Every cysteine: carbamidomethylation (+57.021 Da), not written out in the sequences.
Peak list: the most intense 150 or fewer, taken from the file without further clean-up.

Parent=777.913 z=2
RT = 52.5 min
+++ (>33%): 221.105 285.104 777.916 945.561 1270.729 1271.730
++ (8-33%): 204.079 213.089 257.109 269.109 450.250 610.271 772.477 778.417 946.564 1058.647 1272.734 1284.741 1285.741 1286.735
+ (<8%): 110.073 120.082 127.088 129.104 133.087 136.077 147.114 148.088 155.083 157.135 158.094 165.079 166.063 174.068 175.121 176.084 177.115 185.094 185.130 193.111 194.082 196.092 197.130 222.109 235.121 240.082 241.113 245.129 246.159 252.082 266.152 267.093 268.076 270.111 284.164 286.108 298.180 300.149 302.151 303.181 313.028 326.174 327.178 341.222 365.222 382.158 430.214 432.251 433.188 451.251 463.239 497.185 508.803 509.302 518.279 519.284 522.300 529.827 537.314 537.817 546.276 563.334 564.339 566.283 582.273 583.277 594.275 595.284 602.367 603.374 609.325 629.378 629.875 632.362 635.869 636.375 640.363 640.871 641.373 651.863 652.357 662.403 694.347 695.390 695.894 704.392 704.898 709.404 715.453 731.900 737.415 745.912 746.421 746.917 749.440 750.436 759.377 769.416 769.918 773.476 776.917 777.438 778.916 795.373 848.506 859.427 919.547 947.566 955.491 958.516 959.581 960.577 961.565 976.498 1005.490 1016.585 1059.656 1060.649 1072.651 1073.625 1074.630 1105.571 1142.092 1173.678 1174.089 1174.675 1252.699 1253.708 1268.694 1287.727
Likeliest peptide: M[Oxidation]HPDIPVSVIFGAR (99%)
Modified residues: oxidation on M1
Molecular formula: C70H111N19O19S
Calculated monoisotopic mass: 1553.8024 Da
Bond coverage: 13 of 13
Species: Homo sapiens
Order not shown by the fragments: none
Marked peaks: y(1) (175.12), y(2) (246.16), y(3) (303.18), y(4) (450.25), y(5) (563.33), y(6) (662.40), y(7) (749.44), y(8) (848.51), y(9) (945.56), y(10) (1058.65), y(10)²⁺ (529.83), y(11) (1173.68), y(12) (1270.73), y(12)²⁺ (635.87), y(13)²⁺ (704.39), b(2) (285.10), b(3) (382.16), b(4) (497.19), b(5) (610.27), b(10) (1105.57), y(1)-NH3 (158.09), y(13)-H2O²⁺ (695.39), b(2)-CH4SO (221.11), b(2)-H2O (267.09), b(4)-CH4SO (433.19), b(5)-CH4SO (546.28), a(2) (257.11), a(5) (582.27), precursor-CH4SO²⁺ (745.91), precursor²⁺ (777.92), internal PD-CO (185.09), internal PV (197.13), internal PD (213.09), internal HP (235.12), internal PVS-H2O (266.15), internal PVS (284.16), internal PDI (326.17), internal PDIPV (522.30), Imm-H (110.07), Imm-F (120.08), b(2)-CH4SO iso1 (222.11), b(2) iso1 (286.11), internal PDI iso1 (327.18), y(4) iso1 (451.25), y(5) iso1 (564.34), a(5) iso1 (583.28), y(12)²⁺ iso1 (636.38), y(13)-H2O²⁺ iso1 (695.89), y(13)²⁺ iso1 (704.90), precursor²⁺ iso1 (778.42), precursor²⁺ iso2 (778.92), y(9) iso1 (946.56), y(9) iso2 (947.57), y(10) iso1 (1059.66), y(11) iso1 (1174.68), y(12) iso1 (1271.73), y(12) iso2 (1272.73)

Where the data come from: The sample originates from Homo sapiens. Cleavage enzyme: trypsin. Fragmentation: HCD.